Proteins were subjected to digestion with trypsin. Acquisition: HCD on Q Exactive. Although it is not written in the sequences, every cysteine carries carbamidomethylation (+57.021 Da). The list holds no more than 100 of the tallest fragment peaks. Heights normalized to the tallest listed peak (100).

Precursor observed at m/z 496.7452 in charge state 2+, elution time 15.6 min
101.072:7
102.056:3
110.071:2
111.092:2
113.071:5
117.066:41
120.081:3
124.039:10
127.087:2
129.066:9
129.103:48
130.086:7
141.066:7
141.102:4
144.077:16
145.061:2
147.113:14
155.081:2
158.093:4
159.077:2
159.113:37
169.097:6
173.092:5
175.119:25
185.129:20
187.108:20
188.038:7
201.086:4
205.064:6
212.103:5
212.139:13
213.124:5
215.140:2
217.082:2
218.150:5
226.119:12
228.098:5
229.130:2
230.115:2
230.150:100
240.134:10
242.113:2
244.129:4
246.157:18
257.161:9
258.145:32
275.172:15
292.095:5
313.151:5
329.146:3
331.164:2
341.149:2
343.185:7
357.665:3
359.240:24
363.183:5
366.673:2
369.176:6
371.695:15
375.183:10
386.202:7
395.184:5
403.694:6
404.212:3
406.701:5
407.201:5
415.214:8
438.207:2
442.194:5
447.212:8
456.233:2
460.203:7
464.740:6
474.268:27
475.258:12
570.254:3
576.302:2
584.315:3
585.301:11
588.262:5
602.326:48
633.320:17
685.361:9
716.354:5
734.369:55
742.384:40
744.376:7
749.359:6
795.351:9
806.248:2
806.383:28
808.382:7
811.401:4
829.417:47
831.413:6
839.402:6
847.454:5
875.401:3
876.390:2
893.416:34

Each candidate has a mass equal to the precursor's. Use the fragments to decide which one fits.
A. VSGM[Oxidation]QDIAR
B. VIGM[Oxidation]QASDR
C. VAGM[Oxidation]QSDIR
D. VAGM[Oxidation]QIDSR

The answer is A. Match counts for b and y ions: 13 for A, 3 for B, 3 for C and 3 for D.

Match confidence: very high
Matched peaks:
| m/z | ion |
|---|---|
| 101.072 | Imm-Q |
| 158.093 | y1-NH3 |
| 159.113 | a2 |
| 169.097 | b2-H2O |
| 175.119 | y1 |
| 187.108 | b2 |
| 226.119 | b3-H2O |
| 229.130 | y2-NH3 |
| 244.129 | b3 |
| 246.157 | y2 |
| 292.095 | SGM[Oxidation] internal |
| 343.185 | y6-CH4SO(2+) |
| 359.240 | y3 |
| 366.673 | y6-NH3(2+) |
| 371.695 | y7-CH4SO(2+) |
| 375.183 | y6(2+) |
| 395.184 | y7-NH3(2+) |
| 403.694 | y7(2+) |
| 415.214 | y8-CH4SO(2+) |
| 438.207 | y8-H2O(2+) |
| 447.212 | y8(2+) |
| 474.268 | y4 |
| 570.254 | b6-CH4SO |
| 584.315 | y5-H2O |
| 585.301 | y5-NH3 |
| 602.326 | y5 |
| 685.361 | y6-CH4SO |
| 742.384 | y7-CH4SO |
| 749.359 | y6 |
| 806.383 | y7 |
| 829.417 | y8-CH4SO |
| 875.401 | y8-H2O |
| 876.390 | y8-NH3 |
| 893.416 | y8 |